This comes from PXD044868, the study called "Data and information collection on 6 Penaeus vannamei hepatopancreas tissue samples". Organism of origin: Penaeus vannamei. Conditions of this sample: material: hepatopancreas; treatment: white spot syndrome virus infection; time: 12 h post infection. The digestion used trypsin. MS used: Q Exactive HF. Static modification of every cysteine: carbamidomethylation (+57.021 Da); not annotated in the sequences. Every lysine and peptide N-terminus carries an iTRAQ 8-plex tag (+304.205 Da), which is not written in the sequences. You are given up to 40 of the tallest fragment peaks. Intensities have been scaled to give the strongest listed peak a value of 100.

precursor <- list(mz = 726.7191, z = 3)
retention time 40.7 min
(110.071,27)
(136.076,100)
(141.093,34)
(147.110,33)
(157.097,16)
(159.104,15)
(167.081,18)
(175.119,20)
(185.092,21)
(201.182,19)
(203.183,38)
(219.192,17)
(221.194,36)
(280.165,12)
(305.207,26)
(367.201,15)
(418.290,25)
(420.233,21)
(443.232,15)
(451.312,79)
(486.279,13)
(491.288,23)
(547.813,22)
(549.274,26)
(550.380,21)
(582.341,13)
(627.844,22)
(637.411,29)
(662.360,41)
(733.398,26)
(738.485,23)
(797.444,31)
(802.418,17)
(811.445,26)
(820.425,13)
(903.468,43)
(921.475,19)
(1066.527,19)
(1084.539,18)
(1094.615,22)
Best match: DELASTYPSLCSVK
Probability: 99%
Elemental formula: C81[13C]14H156N22[15N]2O31S
Theoretical neutral mass: 2177.1499 Da
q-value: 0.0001
From protein: Carboxypeptidase B (Q20AS8)
Position in protein: 11-24
Protein's organism: Penaeus vannamei
Termini: one end was not made by the enzyme
Residues whose order the peaks leave open: P8-L10
Peak labels:
- 451.312: y1
- 550.380: y2
- 637.411: y3
- 797.444: y4
- 1094.615: y7
- 547.813: y7 2+
- 420.233: b1
- 549.274: b2
- 662.360: b3
- 733.398: b4
- 820.425: b5
- 921.475: b6
- 1084.539: b7
- 802.418: b5-H2O
- 903.468: b6-H2O
- 1066.527: b7-H2O
- 157.097: int PS-CO
- 167.081: int PS-H2O
- 185.092: int PS
- 136.076: imm(Y)
- 305.207: tag ion